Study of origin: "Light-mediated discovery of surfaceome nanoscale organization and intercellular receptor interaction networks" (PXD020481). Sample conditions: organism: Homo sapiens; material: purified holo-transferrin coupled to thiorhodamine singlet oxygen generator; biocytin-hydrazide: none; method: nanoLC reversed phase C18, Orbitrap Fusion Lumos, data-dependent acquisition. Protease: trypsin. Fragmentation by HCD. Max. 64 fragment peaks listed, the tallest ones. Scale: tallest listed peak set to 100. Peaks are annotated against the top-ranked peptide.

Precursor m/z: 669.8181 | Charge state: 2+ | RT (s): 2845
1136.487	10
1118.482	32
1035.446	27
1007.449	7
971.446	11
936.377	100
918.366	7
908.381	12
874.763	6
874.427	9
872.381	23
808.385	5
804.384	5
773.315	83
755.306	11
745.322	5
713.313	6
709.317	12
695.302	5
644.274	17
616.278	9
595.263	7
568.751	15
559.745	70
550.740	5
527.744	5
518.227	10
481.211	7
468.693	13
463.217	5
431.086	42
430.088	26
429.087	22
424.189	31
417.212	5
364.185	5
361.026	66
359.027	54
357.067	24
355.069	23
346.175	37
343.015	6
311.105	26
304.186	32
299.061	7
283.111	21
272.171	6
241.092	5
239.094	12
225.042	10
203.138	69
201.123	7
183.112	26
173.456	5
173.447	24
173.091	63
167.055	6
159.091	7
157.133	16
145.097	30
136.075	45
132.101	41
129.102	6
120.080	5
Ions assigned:
* 936.377 = b(7)
* 773.315 = b(6)
* 203.138 = y(2)
* 173.091 = internal TA
* 136.075 = immonium Y
* 132.101 = y(1)
* 346.175 = internal YVT-H2O
* 1118.482 = b(9)-H2O
* 304.186 = y(3)
* 424.189 = b(3)
* 145.097 = internal TA-CO
* 1035.446 = b(8)
* 183.112 = internal VT-H2O
* 311.105 = b(2)
* 872.381 = b(7)-CH4SO
* 283.111 = a(2)
* 644.274 = b(5)
* 908.381 = a(7)
* 709.317 = b(6)-CH4SO
* 755.306 = b(6)-H2O
* 971.446 = b(8)-CH4SO
* 1136.487 = b(9)
* 616.278 = a(5)
* 918.366 = b(7)-H2O
* 1007.449 = a(8)
* 481.211 = b(4)
* 201.123 = internal VT
* 417.212 = b(4)-CH4SO
* 745.322 = a(6)
* 364.185 = internal YVT
* 463.217 = internal LGYE
Likeliest peptide: M[Oxidation]YLGYEYVTAI, probability 99%
Mass error: +0.2 ppm
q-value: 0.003
Protein: Serotransferrin (TF, P02787)
Protein positions: 332-342
Taxon: Homo sapiens
Precursor neutral mass: 1337.622 Da
Specificity: one end was not made by the enzyme
Stretches of unproven order: M1-Y2